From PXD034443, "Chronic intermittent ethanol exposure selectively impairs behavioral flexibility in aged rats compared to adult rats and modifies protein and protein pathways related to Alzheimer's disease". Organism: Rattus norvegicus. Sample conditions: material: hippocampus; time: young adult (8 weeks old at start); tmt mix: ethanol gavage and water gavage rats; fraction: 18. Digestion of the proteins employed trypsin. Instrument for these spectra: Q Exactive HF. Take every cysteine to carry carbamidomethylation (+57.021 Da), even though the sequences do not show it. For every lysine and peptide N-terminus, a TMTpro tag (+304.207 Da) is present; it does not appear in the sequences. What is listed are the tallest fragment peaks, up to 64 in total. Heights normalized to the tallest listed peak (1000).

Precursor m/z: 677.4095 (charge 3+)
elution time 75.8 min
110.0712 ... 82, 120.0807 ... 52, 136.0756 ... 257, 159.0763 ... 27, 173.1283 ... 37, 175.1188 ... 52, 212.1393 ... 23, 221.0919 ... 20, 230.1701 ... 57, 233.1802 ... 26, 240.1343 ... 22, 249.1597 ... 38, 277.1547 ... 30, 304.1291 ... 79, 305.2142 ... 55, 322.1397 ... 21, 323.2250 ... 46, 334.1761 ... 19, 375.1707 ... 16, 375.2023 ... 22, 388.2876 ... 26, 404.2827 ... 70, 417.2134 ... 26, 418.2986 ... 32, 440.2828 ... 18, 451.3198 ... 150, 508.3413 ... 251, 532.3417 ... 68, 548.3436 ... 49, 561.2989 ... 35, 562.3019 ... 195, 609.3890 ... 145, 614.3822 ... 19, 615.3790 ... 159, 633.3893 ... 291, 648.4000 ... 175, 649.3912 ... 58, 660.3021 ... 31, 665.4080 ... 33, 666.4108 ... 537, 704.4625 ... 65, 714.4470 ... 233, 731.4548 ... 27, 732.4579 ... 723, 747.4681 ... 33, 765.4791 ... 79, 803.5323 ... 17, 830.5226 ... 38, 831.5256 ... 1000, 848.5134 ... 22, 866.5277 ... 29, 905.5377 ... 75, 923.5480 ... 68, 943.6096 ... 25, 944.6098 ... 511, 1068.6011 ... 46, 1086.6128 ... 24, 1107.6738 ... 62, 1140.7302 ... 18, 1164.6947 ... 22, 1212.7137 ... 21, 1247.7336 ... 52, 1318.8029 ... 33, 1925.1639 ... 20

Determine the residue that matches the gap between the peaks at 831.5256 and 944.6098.
The residue mass of leucine or isoleucine (L/I) is 113.0841, which matches the gap of 113.0842.

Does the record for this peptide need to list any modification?
No, nothing to report.

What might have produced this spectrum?
VQTVVLYGTVGTGK
Certainty: 99%
Could also be: none close

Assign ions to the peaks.
136.0756 immonium Y
159.0763 internal-GT
221.0919 internal-YG
249.1597 internal-LY-CO
277.1547 internal-LY
304.1291 internal-YGT-H2O
305.2142 whole tag
322.1397 internal-YGT
334.1761 internal-LYG
404.2827 b1
451.3198 y1
508.3413 y2
532.3417 b2
609.3890 y3
615.3790 b3-H2O
633.3893 b3
648.4000 y4-H2O
666.4108 y4
704.4625 a4
714.4470 b4-H2O
732.4579 b4
747.4681 y5-H2O
765.4791 y5
803.5323 a5
831.5256 b5
848.5134 y6-H2O
866.5277 y6
905.5377 y7-H2O
923.5480 y7
944.6098 b6
1068.6011 y8-H2O
1086.6128 y8
1107.6738 b7
1164.6947 b8
1247.7336 b9-H2O

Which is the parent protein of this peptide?
NLR family member X1 (Nlrx1, Q5FVQ8), residues 157 to 170.